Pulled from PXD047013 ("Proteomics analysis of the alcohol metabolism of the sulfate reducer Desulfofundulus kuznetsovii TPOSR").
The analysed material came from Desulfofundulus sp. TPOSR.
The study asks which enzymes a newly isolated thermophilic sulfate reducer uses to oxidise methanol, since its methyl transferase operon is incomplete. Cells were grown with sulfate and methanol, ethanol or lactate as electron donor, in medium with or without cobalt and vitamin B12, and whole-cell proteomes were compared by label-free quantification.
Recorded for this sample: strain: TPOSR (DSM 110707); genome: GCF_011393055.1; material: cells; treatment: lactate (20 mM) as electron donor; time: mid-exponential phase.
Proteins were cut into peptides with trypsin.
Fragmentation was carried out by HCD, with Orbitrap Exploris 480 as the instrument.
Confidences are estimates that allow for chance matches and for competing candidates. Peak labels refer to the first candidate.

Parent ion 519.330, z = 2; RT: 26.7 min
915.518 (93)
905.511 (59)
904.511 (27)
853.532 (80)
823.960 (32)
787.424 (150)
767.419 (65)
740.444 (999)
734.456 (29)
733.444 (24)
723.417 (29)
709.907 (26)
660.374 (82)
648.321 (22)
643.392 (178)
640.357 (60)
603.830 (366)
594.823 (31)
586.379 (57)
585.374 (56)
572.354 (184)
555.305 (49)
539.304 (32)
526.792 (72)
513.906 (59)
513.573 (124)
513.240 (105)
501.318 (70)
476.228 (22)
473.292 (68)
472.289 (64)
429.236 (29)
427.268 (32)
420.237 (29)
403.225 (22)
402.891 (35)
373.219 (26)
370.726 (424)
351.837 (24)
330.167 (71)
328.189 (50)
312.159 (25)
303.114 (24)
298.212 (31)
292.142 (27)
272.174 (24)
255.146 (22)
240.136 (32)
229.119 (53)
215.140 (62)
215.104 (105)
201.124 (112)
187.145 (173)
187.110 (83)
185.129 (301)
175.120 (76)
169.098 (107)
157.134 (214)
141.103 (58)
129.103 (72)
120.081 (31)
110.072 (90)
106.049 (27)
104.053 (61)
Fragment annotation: internal PA-28 at 141.10; a2 at 157.13; internal PA at 169.10; y1 at 175.12; b2 at 185.13; internal PAA at 240.14; b3 at 298.21; y8^2 at 370.73; y9^2 at 427.27; y5 at 501.32; y6 at 572.35; y7 at 643.39; y8-17 at 723.42; y8 at 740.44; y9 at 853.53
Assignment: AIIPAAGLGVR
How sure: 0.99
Modified residues: none; Elemental formula: C47H84N14O12; Calculated monoisotopic mass: 1036.6393 Da; Bond coverage: 6 of 10; Neutral mass: 1036.645 Da
Likely also present: VDITLDVLPGHKFTGHVAR/4 at m/z 519.54, with b2 at 215.10; b3 at 328.19; b4 at 429.24; y5 at 539.30; y6 at 640.36; y7 at 787.42; y8 at 915.52